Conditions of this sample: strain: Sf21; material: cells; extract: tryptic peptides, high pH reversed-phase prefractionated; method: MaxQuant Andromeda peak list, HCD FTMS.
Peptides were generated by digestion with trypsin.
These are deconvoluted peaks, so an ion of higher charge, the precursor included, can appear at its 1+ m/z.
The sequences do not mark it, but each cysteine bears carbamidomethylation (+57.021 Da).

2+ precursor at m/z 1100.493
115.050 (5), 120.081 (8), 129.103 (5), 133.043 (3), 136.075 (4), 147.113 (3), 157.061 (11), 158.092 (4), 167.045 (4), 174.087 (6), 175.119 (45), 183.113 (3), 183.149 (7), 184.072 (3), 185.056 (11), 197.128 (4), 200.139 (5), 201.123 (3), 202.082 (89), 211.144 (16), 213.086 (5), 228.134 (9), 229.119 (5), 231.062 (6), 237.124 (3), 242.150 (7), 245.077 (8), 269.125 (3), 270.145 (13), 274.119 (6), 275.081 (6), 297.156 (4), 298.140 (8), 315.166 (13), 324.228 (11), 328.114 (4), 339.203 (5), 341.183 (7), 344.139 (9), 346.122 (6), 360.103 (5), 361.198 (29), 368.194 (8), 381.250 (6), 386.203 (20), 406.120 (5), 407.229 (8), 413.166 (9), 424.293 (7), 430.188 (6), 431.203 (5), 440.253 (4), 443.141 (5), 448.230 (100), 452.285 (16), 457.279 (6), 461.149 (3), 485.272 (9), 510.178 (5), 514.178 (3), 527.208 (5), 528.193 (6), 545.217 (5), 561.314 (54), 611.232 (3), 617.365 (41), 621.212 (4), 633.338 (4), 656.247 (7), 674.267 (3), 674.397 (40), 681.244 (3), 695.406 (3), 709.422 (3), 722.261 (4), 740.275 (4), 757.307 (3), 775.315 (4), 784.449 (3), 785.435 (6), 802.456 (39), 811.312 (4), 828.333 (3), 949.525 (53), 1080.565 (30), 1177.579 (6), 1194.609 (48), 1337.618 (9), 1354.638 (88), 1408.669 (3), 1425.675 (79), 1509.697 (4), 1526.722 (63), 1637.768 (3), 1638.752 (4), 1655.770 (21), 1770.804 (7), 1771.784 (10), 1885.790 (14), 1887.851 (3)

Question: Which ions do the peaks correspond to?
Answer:
175.119: y1+
361.198: y2+
448.230: y3+
561.314: y4+
674.397: y5+
802.456: y6+
949.525: y7+
1080.565: y8+
1194.609: y9+
1354.638: y10+
1425.675: y11+
1526.722: y12+
1655.770: y13+
1770.804: y14+
202.082: b2+
315.166: b3+
430.188: b4+
545.217: b5+
674.267: b6+
775.315: b7+
158.092: y1-NH3+
431.203: y3-NH3+
784.449: y6-H2O+
785.435: y6-NH3+
1177.579: y9-NH3+
1337.618: y10-NH3+
1509.697: y12-NH3+
1637.768: y13-H2O+
1638.752: y13-NH3+
184.072: b2-H2O+
185.056: b2-NH3+
297.156: b3-H2O+
298.140: b3-NH3+
413.166: b4-NH3+
527.208: b5-H2O+
528.193: b5-NH3+
656.247: b6-H2O+
757.307: b7-H2O+
828.333: b8-H2O+
174.087: a2+
183.113: internal-LS-H2O
200.139: internal-NL-CO
201.123: internal-LS
228.134: internal-NL
229.119: internal-LD
231.062: internal-DD
242.150: internal-QL
245.077: internal-DE
274.119: internal-SW
275.081: internal-CN
328.114: internal-DET-H2O
346.122: internal-DET
360.103: internal-DDE
406.120: internal-CNM
461.149: internal-DDET
120.081: immonium F
133.043: immonium C(cam)

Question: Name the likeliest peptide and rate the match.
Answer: SNLDDETACNMFQLLSWR (prob. 99%)

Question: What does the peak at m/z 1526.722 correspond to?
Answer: m/z 1526.722 is due to y12+, that is, the last 12 residues (TACNMFQLLSWR), charge 1+.

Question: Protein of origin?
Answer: Midasin (LOC118265815, A0A9R0DP61, Spodoptera frugiperda), residues 2595 to 2612; the same sequence is also encoded elsewhere (other genes: 1).

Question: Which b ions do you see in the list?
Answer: b2, b3, b4, b5, b6 and b7.